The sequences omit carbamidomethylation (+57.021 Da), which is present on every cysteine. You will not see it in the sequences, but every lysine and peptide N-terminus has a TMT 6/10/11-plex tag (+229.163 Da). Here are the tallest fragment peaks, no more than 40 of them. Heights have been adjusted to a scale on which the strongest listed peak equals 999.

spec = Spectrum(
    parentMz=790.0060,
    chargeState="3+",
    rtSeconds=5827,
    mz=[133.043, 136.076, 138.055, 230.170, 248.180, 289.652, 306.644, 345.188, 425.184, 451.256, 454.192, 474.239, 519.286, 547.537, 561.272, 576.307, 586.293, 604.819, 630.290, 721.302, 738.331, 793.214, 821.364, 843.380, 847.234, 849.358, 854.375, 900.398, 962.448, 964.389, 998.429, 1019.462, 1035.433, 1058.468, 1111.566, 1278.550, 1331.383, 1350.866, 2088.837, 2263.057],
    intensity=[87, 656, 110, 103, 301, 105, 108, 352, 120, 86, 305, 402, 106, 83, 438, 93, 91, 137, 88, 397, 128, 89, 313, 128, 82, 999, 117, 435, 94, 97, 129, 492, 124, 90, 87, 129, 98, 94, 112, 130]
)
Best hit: EDSCQLGYSAGPCM(ox)GM(ox)TSR, fairly confident
Molecular formula: C90[13C]4H151N26[15N]O36S4
Calculated mass: 2366.9802 Da
Matched intensity: 56%
Cleavages seen: 6 of 18
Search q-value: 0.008
Species: Homo sapiens
Neutral mass: 2366.996 Da
Peaks accounted for:
- imm(C(cam)), 133.043
- imm(Y), 136.076
- intact tag, 230.170
- y3-H2O, 345.188
- b2, 474.239
- b3, 561.272
- b4, 721.302
- a5, 821.364
- b5, 849.358
- b6, 962.448
- b7, 1019.462
- y10-CH4SO, 1035.433
- b17-H2O, 2088.837

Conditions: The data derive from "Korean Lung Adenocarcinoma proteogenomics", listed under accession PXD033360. The sample was sourced from Homo sapiens. The sample: material: lung tissue; clinical group: never-smoker lung adenocarcinoma without EGFR or ALK alteration; extract: tryptic peptides, high-pH reversed-phase fraction, global proteome; fraction: 18. Proteins were cut into peptides with trypsin. Spectra from Q Exactive, fragmentation method HCD.